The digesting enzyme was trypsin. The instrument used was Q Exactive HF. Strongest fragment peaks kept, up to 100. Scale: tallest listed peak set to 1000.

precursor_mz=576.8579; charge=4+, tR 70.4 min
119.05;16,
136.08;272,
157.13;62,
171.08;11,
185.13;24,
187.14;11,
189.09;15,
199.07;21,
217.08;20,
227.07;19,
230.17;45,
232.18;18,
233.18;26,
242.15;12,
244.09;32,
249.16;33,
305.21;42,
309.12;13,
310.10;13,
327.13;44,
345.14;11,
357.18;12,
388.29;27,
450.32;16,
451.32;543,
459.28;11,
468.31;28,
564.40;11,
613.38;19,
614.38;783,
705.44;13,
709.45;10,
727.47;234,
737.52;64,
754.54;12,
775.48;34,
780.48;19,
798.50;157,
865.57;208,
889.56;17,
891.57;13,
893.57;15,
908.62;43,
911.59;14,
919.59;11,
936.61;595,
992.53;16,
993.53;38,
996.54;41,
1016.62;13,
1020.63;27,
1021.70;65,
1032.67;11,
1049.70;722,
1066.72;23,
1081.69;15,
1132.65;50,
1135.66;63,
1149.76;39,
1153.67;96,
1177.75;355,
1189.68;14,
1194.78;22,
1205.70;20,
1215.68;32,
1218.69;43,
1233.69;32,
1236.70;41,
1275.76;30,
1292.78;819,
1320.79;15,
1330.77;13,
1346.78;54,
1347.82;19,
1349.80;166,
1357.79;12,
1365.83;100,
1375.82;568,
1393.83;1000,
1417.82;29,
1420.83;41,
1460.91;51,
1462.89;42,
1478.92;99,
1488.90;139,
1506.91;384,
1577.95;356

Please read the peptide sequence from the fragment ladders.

The precursor at m/z 576.8579 with charge 4+ has a neutral mass of 2303.402 Da.

y-ion series, C-terminus onward, starting at 19.018 (water plus a proton):
y1 451.32: +432.30 = K(+304.21)
y2 614.38: +163.06 = Y
y3 727.47: +113.09 = L/I
y4 798.50: +71.03 = A
y5 911.59: +113.09 = L/I
Difference between MH+ and the last y ion: 1392.82 = a stretch that the mass alone does not identify

Reading from the N-terminal end, the b series starts at a proton (1.007):
b1 737.52: +736.51 = K(+304.21) with the terminal +304.21
b2 865.57: +128.05 = Q
b3 936.61: +71.04 = A
b4 1049.70: +113.09 = L/I
b5 1177.75: +128.05 = Q
b6 1292.78: +115.03 = D
b7 1393.83: +101.05 = T
b8 1506.91: +113.08 = L/I
b9 1577.95: +71.04 = A
Remaining mass between the last b ion and MH+ - H2O: 708.45 = a stretch that the mass alone does not identify

[+304.2071]-K[+304.2071]QALQDTLALYK[+304.2071], calculated mass 2303.403 Da, is the peptide that was matched. Caveat: nothing in these steps tells L from I.

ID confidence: secure
Assigned peaks:
Imm-Y: 136.08
AL-CO internal: 157.13
AL internal: 185.13
DT-CO internal: 189.09
DT-H2O internal: 199.07
DT internal: 217.08
LQ internal: 242.15
QD internal: 244.09
intact tag: 305.21
QDT-H2O internal: 327.13
QDT internal: 345.14
LQD internal: 357.18
y1: 451.32
y2: 614.38
y3-H2O: 709.45
y3: 727.47
b1: 737.52
b9-H2O²⁺: 780.48
y4: 798.50
b2: 865.57
a3: 908.62
y5: 911.59
b3-NH3: 919.59
b3: 936.61
a4: 1021.70
b4-NH3: 1032.67
b4: 1049.70
a5: 1149.76
b5: 1177.75
b6-NH3: 1275.76
b6: 1292.78
a7: 1365.83
b7-H2O: 1375.82
b7: 1393.83
a8: 1478.92
b8-H2O: 1488.90
b8: 1506.91
b9: 1577.95